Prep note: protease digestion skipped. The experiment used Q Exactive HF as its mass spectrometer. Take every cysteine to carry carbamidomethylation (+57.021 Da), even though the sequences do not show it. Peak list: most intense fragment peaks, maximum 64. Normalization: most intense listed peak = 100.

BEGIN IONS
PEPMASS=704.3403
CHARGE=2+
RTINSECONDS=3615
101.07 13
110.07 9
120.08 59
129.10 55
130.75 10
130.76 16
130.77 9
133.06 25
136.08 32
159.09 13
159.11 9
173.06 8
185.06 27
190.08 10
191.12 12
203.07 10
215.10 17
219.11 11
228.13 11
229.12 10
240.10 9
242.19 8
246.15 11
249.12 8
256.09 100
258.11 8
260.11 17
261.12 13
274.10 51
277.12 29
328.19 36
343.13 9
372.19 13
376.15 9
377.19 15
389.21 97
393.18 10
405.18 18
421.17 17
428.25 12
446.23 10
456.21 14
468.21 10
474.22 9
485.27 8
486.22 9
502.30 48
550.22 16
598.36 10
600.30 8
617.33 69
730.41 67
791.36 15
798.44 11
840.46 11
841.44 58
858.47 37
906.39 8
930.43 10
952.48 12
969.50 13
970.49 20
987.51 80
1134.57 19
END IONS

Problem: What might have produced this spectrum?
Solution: DSAFEQLDIKAGN [very strong]

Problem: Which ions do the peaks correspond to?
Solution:
133.06	y1
190.08	y2
261.12	y3
389.21	y4
502.30	y5
617.33	y6
730.41	y7
858.47	y8
987.51	y9
1134.57	y10
203.07	b2
274.10	b3
421.17	b4
550.22	b5
791.36	b7
906.39	b8
173.06	y2-NH3
372.19	y4-NH3
485.27	y5-NH3
600.30	y6-NH3
840.46	y8-H2O
841.44	y8-NH3
969.50	y9-H2O
970.49	y9-NH3
185.06	b2-H2O
256.09	b3-H2O
393.18	a4
191.12	internal-AF-CO
219.11	internal-AF
229.12	internal-LD
240.10	internal-EQ-H2O
242.19	internal-IK
249.12	internal-FE-CO
258.11	internal-EQ
277.12	internal-FE
405.18	internal-FEQ
428.25	internal-DIKA
486.22	internal-EQLD
101.07	imm Q
120.08	imm F

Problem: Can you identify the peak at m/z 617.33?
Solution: The peak at m/z 617.33 belongs to y6, i.e. the last 6 residues (DIKAGN), charge 1+.

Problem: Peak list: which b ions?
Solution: b2, b3, b4, b5, b7 and b8.

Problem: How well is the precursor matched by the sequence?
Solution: Calculated m/z 704.3412 implies an error of -1.2 ppm.

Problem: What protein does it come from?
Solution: WASH complex subunit 2A (WASHC2A, Q641Q2), residues 145 to 157; the same sequence is also encoded elsewhere (other genes: 1).